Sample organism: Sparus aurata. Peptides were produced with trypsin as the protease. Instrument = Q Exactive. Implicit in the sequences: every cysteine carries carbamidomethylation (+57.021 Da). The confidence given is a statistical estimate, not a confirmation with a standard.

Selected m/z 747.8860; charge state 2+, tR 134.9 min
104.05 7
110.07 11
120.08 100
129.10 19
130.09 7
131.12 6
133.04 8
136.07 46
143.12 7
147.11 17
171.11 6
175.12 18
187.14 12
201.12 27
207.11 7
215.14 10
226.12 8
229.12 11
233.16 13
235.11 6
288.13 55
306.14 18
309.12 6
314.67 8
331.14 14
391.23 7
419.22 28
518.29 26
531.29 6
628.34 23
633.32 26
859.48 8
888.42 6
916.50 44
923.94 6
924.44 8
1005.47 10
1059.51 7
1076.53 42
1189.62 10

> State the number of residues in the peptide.
It has 15 residues.

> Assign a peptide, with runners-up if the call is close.
ASFLCGLVEVGGSAK 0.99

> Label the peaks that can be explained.
120.08 [Imm-F], 288.13 [b3-H2O], 916.50 [y10], 1076.53 [b10], 419.22 [b4], 201.12 [y2-NH3], 518.29 [y6], 129.10 [y1-H2O], 306.14 [b3], 147.11 [y1], 331.14 [internal LCG], 229.12 [internal VE], 1189.62 [y12], 133.04 [Imm-C(cam)], 859.48 [y9], 143.12 [internal GL-CO], 130.09 [y1-NH3], 1059.51 [y11-NH3], 391.23 [a4], 207.11 [internal SF-CO], 235.11 [internal SF], 171.11 [internal GL]

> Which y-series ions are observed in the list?
y1, y6, y9, y10 and y12.